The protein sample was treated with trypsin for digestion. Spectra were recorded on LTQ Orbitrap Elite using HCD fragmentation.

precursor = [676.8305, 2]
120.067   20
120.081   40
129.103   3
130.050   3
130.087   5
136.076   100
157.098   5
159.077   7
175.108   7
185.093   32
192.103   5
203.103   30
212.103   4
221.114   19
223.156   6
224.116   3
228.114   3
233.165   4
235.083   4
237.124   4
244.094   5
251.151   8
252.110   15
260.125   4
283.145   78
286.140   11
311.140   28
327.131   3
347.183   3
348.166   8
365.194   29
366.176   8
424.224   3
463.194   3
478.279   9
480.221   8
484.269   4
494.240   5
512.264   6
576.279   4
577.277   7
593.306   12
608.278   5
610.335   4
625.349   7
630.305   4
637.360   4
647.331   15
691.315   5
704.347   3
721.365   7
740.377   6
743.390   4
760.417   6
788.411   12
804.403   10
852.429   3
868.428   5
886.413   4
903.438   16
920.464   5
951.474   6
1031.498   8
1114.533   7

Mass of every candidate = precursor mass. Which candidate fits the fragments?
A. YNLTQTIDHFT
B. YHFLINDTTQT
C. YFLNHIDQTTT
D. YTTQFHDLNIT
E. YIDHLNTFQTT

C. Counting the matched b and y ions gives 2 for A, 3 for B, 7 for C, 2 for D and 2 for E.

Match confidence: 99%
Assignments: 136.08 Imm-Y, 283.15 a2, 120.08 Imm-F, 203.10 y2-H2O, 365.19 int LNH, 311.14 b2, 120.07 y1, 221.11 y2, 903.44 b7, 252.11 int NH, 788.41 b6, 478.28 int LNHI, 480.22 int NHID, 1031.50 b8, 366.18 int HID, 251.15 int HI, 1114.53 b9-H2O, 223.16 int HI-CO, 512.26 int FLNH, 760.42 a6, 244.09 int DQ, 494.24 int HIDQ, 886.41 b7-NH3, 224.12 int NH-CO, 424.22 b3